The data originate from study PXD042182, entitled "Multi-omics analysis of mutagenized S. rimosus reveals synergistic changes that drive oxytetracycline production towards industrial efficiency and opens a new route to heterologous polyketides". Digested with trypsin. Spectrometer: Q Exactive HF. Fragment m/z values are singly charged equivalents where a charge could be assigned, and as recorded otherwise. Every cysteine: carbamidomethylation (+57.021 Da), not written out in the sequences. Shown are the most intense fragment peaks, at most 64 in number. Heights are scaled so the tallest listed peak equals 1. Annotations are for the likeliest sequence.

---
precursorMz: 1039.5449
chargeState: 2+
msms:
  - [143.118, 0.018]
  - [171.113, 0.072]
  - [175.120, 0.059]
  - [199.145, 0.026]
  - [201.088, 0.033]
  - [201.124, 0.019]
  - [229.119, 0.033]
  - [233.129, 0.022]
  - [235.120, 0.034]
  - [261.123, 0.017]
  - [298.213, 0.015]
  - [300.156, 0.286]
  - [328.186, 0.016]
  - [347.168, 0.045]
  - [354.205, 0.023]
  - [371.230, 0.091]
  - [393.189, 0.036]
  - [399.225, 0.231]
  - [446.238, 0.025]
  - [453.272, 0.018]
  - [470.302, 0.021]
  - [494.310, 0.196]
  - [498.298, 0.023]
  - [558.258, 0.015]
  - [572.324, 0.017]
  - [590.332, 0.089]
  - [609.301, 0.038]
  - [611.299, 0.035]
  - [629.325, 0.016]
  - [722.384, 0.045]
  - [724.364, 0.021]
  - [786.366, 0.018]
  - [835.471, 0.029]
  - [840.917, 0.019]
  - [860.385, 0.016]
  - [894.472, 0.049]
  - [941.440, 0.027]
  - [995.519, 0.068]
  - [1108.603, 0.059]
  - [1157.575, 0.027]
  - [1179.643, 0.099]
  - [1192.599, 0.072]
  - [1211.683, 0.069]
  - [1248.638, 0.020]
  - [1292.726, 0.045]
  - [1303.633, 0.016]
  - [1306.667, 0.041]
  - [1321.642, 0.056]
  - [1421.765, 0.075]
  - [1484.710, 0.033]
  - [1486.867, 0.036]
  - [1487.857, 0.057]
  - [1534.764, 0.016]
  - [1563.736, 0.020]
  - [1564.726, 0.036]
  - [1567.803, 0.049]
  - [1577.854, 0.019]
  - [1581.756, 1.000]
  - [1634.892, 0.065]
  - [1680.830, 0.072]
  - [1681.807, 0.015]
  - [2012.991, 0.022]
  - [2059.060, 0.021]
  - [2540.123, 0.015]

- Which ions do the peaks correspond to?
  494.310 (y4), 724.364 (y6 +DD), 894.472 (y8 +GL), 995.519 (y9 +T), 1108.603 (y10 +L), 1179.643 (y11 +A), 1292.726 (y12 +I), 1421.765 (y13 +E), 1577.854 (y15 +GV), 1634.892 (y16 +G), 229.119 (b2 +LD), 558.258 (b7), 786.366 (b9 +VE), 201.124 (a2), 298.213 (internal IAL), 399.225 (internal GVEI)

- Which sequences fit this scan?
  1. LDGSAGGVEIALTGLDDPHIK, high

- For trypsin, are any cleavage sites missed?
  Missed sites: 0.

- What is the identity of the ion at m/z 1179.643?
  That peak, m/z 1179.643, is y11: the last 11 residues (ALTGLDDPHIK), charge 1+.

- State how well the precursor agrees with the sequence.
  theoretical_mz=1039.5419; error=+2.9 ppm.